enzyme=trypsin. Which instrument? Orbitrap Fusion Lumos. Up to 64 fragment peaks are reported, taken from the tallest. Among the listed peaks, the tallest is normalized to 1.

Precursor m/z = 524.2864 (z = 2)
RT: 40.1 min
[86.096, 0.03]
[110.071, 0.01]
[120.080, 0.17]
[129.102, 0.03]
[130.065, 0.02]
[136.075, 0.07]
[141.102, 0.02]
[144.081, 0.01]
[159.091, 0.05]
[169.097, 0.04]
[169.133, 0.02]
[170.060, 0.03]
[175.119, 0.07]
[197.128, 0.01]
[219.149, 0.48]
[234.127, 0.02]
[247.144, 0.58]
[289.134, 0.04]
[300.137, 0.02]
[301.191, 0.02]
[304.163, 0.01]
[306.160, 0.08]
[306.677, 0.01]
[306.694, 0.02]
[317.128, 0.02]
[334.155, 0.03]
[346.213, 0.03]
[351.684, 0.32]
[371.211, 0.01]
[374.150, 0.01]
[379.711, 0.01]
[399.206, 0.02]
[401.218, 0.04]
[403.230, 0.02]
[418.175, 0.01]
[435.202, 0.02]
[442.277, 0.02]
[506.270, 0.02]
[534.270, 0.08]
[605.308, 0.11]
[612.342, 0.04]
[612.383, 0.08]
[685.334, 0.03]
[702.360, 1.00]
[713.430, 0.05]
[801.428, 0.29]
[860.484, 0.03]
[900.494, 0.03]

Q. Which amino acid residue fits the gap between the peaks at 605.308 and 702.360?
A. Peak-to-peak difference 97.052; matches proline (P), residue mass 97.053.

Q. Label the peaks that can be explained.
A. y1 +R at 175.119 | y2 +E at 304.163 | y3 +V at 403.230 | y4 +M at 534.270 | y5 +A at 605.308 | y6 +P at 702.360 | y6²⁺ at 351.684 | y7 +V at 801.428 | y7²⁺ at 401.218 | y8 +V at 900.494 | b2 +FV at 247.144 | b3 +V at 346.213 | y6-NH3 at 685.334 | a2 at 219.149 | PA-CO internal at 141.102 | PA internal at 169.097 | VP-CO internal at 169.133 | VP internal at 197.128 | PAM internal at 300.137 | VPAM internal at 399.206 | immonium F at 120.080

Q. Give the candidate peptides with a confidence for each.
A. FVVPAMVER
Chance of being right: 0.99
Lower-ranked matches: n/a

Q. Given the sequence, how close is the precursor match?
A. The theoretical value, m/z 524.2864, yields a relative error of 0.0 ppm.